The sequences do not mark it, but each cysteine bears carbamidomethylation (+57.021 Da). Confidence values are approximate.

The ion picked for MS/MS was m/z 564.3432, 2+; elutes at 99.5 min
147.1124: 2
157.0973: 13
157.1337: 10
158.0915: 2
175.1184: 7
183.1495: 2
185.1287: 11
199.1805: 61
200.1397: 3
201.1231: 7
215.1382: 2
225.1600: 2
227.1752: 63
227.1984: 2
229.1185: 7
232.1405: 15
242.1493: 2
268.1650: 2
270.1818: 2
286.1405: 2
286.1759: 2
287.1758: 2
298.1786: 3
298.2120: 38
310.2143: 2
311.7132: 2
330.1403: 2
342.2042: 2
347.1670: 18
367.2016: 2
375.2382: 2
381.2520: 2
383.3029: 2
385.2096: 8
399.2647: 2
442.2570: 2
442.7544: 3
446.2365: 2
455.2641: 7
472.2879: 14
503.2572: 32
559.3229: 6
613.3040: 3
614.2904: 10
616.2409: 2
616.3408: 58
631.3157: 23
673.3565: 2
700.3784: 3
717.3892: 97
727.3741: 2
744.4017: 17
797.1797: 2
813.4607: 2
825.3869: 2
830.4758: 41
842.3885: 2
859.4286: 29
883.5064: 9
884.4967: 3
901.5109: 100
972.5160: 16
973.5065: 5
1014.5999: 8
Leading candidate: ILALTGSPLSR - confident, 99%
Theoretical neutral mass: 1126.6710 Da | Matched intensity: 69% | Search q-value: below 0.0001 | Source protein: PLD phosphodiesterase domain-containing protein (B9G79_12495, A0A1Z3NA63) | Location: 319-329 | Precursor neutral mass: 1126.672 Da | Residues whose order the peaks leave open: L9-S10
Peaks accounted for:
| m/z | ion |
|---|---|
| 157.1337 | internal-LA-CO |
| 158.0915 | y1-NH3 |
| 175.1184 | y1 |
| 185.1287 | internal-LA |
| 199.1805 | a2 |
| 201.1231 | internal-LS |
| 215.1382 | internal-LT |
| 227.1752 | b2 |
| 268.1650 | internal-ALT-H2O |
| 286.1759 | internal-ALT |
| 298.1786 | internal-SPL |
| 298.2120 | b3 |
| 375.2382 | y3 |
| 385.2096 | internal-SPLS |
| 442.2570 | y9-H2O++ |
| 455.2641 | y4-NH3 |
| 472.2879 | y4 |
| 559.3229 | y5 |
| 616.3408 | y6 |
| 717.3892 | y7 |
| 830.4758 | y8 |
| 883.5064 | y9-H2O |
| 901.5109 | y9 |
| 1014.5999 | y10 |

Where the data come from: Experimental condition: organism: Bdellovibrio bacteriovorus; material: cells; extract: whole cell extract; method: Q Exactive, HCD, 120 min gradient. The sample was digested using trypsin. Precursors were fragmented using HCD.